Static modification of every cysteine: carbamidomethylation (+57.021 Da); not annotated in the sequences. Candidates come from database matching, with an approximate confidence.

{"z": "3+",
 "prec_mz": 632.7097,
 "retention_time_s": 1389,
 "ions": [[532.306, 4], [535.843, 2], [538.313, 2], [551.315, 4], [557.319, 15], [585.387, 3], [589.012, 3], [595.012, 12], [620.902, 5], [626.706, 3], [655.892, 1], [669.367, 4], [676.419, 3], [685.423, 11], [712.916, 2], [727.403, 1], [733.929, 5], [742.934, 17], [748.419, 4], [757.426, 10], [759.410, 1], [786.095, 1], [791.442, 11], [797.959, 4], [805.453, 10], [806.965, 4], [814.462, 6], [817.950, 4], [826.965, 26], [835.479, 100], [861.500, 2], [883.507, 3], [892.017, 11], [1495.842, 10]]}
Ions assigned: {"535.843": "y9(2+)", "585.387": "y10(2+)", "620.902": "y11(2+)", "685.423": "y12(2+)", "742.934": "y13(2+)", "806.965": "y14(2+)", "538.313": "y14(3+)", "835.479": "y15(2+)", "557.319": "y15(3+)", "892.017": "y16(2+)", "595.012": "y16(3+)", "861.500": "b16(2+)", "676.419": "y12-18(2+)", "733.929": "y13-18(2+)", "797.959": "y14-18(2+)", "826.965": "y15-17(2+)", "883.507": "y16-17(2+)", "626.706": "prec-18(3+)"}
Best candidate: IIGQDEAVKAISRAIRR, probability 99%
Mods: none
Molecular formula: C81H146N28O24
Calculated mass: 1895.1065 Da
Precursor error: +0.4 ppm
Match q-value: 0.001
Taxon: Arabidopsis thaliana
Measured neutral mass: 1895.107 Da

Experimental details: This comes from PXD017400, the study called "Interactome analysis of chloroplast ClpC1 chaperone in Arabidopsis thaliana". Biological source: Arabidopsis thaliana. The sample: material: rosette leaf, StrepTactin affinity eluate. Protein digestion was performed with trypsin. Note that the instrument was Q Exactive.